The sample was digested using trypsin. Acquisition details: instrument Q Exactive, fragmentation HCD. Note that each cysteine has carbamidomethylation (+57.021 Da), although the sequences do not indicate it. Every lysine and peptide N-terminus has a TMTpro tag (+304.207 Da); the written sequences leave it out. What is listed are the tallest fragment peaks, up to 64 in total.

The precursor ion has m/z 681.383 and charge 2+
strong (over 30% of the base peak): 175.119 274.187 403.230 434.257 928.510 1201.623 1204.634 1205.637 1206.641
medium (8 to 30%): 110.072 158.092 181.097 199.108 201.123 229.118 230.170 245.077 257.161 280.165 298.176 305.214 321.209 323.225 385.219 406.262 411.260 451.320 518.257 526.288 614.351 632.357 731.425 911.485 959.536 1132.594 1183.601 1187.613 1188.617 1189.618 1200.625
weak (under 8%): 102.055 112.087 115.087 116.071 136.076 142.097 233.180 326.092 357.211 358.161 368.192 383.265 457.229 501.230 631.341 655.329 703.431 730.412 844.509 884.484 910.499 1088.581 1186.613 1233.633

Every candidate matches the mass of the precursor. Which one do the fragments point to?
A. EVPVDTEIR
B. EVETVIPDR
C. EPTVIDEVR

Option C. The b and y ions that match come to 3 for A, 3 for B and 13 for C.

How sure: almost certain
Ion assignments:
- imm E, 102.055
- imm R-NH3, 112.087
- y1-NH3, 158.092
- y1, 175.119
- PT-H2O internal, 181.097
- PT internal, 199.108
- TV internal, 201.123
- ID internal, 229.118
- DE internal, 245.077
- y2-NH3, 257.161
- y2, 274.187
- PTV-H2O internal, 280.165
- PTV internal, 298.176
- tag ion, 305.214
- IDE internal, 358.161
- y3-H2O, 385.219
- y3, 403.230
- a1, 406.262
- PTVI internal, 411.260
- b1, 434.257
- VIDE internal, 457.229
- y4-NH3, 501.230
- y4, 518.257
- PTVID internal, 526.288
- b3-H2O, 614.351
- y5, 631.341
- b3, 632.357
- PTVIDE internal, 655.329
- a4, 703.431
- y6, 730.412
- b4, 731.425
- b5, 844.509
- y8-H2O, 910.499
- y8-NH3, 911.485
- y8, 928.510
- b6, 959.536
- b7, 1088.581